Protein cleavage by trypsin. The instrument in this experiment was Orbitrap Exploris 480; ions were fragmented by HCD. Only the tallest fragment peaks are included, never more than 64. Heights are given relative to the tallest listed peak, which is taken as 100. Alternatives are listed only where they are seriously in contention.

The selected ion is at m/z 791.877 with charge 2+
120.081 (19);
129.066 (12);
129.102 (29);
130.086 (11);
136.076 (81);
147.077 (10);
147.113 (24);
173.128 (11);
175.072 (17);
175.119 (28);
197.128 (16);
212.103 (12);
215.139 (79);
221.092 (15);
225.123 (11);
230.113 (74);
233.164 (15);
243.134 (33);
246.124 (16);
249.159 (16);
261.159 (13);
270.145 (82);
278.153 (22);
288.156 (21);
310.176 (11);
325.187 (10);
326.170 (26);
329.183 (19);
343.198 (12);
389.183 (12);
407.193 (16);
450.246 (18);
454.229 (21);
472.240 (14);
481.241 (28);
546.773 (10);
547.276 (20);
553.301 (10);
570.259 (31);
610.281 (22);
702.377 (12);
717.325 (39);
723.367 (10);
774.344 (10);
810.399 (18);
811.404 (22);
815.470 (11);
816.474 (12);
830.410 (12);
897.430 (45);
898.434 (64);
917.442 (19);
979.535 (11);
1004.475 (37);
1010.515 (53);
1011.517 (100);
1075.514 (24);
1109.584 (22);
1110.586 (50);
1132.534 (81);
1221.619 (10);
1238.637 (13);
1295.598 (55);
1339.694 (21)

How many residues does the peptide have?
The peptide is 14 residues long.

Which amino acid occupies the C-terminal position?
The residue is lysine (K).

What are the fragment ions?
147.113 y(1), 278.153 y(2), 407.193 y(3), 570.259 y(4), 717.325 y(5), 830.410 y(6), 917.442 y(7), 1004.475 y(8), 1075.514 y(9), 1132.534 y(10), 1295.598 y(11), 175.072 b(2), 288.156 b(3), 129.102 y(1)-H2O, 130.086 y(1)-NH3, 389.183 y(3)-H2O, 270.145 b(3)-H2O, 147.077 a(2), 120.081 imm. F, 136.076 imm. Y

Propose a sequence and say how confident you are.
SSIYGASSLFYEMK - very high

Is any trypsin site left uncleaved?
It has none.

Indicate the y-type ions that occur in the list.
y1, y2, y3, y4, y5, y6, y7, y8, y9, y10 and y11.

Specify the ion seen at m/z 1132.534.
Ion y(10) is the peak at m/z 1132.534: the last 10 residues (GASSLFYEMK), charge 1+.

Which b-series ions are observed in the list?
b2 and b3.